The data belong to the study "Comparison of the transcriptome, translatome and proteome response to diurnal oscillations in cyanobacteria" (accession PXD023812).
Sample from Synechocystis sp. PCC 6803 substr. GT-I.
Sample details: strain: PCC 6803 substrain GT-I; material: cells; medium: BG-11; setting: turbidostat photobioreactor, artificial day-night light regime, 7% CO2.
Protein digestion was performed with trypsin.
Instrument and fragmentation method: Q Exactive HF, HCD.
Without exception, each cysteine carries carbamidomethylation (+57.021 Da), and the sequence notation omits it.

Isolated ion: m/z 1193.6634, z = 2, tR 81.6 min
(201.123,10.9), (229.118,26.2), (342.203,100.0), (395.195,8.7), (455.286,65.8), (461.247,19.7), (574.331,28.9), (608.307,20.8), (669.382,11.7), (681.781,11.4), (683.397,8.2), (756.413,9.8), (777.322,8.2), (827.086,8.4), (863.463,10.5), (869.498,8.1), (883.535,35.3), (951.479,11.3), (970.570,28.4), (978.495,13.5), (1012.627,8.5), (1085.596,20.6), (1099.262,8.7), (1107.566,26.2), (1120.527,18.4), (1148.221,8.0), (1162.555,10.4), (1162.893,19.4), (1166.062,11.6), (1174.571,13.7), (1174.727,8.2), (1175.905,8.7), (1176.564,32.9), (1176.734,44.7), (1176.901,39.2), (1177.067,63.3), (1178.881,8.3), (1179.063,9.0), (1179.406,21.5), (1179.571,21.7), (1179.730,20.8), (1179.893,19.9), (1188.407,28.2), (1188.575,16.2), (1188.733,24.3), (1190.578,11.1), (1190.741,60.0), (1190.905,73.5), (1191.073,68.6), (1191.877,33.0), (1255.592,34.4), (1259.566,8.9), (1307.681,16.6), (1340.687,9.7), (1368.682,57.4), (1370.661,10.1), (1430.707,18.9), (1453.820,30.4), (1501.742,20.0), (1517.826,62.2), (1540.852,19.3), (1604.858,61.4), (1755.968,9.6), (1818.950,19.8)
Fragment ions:
342.20: b3
455.29: b4
1517.83: y15
1604.86: y16
1453.82: y15-64
1107.57: y11
229.12: b2
608.31: y6
1818.95: y18
1540.85: y16-64
1307.68: y13
951.48: y9
201.12: a2
395.20: y3
683.40: b6
869.50: b8
ID: DILLLDVSPLSLGVETLGGVM[Oxidation]TK, probability 99%
PTMs: oxidation on M21; Elemental formula: C106H184N24O35S; Calculated mass: 2385.3077 Da; Precursor error: +1.9 ppm; Intensity explained: 31%; Backbone bonds with an ion: 12 of 22; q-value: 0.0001; Neutral mass: 2385.312 Da; Stretches of unproven order: D1-I2, P9-L10, S11-L12, G13-V14, E15-L17, G18-V20, M21-K23